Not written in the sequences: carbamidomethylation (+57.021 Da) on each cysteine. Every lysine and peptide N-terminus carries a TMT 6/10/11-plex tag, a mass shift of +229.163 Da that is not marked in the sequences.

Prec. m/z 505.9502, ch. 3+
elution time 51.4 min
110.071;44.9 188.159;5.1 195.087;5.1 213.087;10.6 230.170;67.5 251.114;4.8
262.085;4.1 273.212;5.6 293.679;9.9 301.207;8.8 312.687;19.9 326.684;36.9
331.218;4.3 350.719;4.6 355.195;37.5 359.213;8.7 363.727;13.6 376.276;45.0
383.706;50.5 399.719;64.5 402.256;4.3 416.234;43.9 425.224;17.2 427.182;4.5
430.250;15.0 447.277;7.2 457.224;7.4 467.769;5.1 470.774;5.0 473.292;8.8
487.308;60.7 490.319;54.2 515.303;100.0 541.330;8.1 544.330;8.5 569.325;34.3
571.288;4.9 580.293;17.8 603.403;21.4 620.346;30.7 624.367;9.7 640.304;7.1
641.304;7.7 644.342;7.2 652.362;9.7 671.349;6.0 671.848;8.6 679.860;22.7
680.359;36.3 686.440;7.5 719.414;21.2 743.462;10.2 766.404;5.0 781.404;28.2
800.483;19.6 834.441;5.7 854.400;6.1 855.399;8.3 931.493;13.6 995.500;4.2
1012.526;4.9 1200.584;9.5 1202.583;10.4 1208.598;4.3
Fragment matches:
ion	m/z
y1	376.276
y2	490.319
y3	603.403
b1	359.213
b2	416.234
b3	515.303
b4	652.362
b4++	326.684
b5++	355.195
b6	766.404
b6++	383.706
b7++	457.224
y2-NH3	473.292
y4-CH4SO	686.440
y5-CH4SO	743.462
y6-CH4SO	800.483
a1	331.218
a3	487.308
a4	624.367
internal HG	195.087
internal GGM[+15.9949]	262.085
immonium H	110.071
intact tag	230.170
Potential peptides:
  EGVHGGM[+15.9949]INK - 99%
Modifications: oxidation on M7 | Formula: C59[13C]8H112N16[15N]2O19S | Calculated mass: 1514.8281 Da | Mass error: +0.4 ppm | Cleavages seen: 9 of 9 | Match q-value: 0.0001

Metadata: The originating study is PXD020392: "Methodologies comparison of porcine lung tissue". The sample is from Sus scrofa domesticus. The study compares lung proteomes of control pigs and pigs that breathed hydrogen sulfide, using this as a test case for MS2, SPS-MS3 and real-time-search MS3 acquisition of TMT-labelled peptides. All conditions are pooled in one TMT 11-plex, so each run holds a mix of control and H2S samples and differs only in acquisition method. Recorded for this sample: material: lung tissue; tmt mix: control and hydrogen sulfide inhalation lung samples; fraction: fraction 4. The protease used was trypsin. Instrument used: Orbitrap Fusion Lumos. Fragmentation used: HCD.